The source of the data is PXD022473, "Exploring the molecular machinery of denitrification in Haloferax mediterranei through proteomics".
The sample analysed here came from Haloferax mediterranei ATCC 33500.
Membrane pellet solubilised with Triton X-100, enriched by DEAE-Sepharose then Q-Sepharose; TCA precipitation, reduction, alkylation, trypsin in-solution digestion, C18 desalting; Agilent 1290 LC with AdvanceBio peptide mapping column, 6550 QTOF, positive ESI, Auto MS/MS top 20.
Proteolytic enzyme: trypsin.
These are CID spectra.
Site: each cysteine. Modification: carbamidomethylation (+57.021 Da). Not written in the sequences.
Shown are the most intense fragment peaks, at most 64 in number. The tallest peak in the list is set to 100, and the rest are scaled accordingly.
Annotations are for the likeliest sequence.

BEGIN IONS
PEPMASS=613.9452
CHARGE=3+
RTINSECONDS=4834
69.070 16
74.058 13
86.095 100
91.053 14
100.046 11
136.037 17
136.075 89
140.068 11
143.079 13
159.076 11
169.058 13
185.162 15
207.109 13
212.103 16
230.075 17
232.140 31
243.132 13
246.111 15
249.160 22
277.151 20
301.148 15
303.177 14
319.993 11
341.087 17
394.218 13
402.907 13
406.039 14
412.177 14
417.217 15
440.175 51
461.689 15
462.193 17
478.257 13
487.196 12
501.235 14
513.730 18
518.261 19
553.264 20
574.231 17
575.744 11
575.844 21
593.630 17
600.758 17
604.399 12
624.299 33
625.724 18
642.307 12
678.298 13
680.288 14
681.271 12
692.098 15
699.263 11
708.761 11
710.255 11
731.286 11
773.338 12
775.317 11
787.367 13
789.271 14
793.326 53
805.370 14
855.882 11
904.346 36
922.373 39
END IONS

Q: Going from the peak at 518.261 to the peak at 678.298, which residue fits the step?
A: For a gap of 160.037, the match is cysteine (C) with carbamidomethylation, with residue mass 160.031.

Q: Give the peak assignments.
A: y2 +GR (232.140), y3 +A (303.177), y4 +N (417.217), y5 +T (518.261), y6 +C (678.298), y7 +D (793.326), y8 +E (922.373), y8²⁺ (461.689), y16²⁺ (855.882), b7 (642.307), b8 +Y (805.370), y5-NH3 (501.235), y7-H2O (775.317), y8-H2O (904.346), b2-H2O (169.058), b5-H2O (440.175), b6-H2O (553.264), b7-H2O (624.299), b8-H2O (787.367), a2 (159.076), internal GN(deam)G (230.075), internal IE (243.132), immonium L/I (86.095), immonium Y (136.075), y8²⁺ 13C (462.193)

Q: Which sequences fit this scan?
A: EGN(deam)GVLAYIEDCTNAGR 95%